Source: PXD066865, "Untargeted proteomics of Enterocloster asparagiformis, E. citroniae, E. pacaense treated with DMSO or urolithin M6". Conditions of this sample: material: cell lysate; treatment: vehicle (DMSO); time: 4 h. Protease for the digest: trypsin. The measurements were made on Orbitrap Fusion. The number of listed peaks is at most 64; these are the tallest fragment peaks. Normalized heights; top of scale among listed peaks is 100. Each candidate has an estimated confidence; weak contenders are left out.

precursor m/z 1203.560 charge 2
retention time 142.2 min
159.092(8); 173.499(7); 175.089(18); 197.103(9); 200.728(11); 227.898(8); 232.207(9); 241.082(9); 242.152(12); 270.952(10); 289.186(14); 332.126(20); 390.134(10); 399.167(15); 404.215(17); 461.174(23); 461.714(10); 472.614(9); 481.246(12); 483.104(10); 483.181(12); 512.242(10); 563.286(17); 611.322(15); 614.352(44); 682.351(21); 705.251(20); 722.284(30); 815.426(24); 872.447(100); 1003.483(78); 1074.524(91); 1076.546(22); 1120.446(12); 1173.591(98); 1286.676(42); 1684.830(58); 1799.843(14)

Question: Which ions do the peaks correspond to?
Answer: 289.186 y3, 404.215 y4, 614.352 y6, 815.426 y9, 872.447 y10, 1003.483 y11, 1074.524 y12, 1173.591 y13, 1286.676 y14, 1684.830 y17, 332.126 b3, 461.174 b4, 722.284 b6, 1120.446 b9, 705.251 b6-NH3, 175.089 a2, 390.134 internal MEE, 399.167 internal PDW, 611.322 internal PDWIV, 682.351 internal PDWIVA, 159.092 immonium W

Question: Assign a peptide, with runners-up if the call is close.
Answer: AMEEFNPDWIVAMGGGSPIDAAK
Posterior probability: 0.99

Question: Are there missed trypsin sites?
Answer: Count: 0.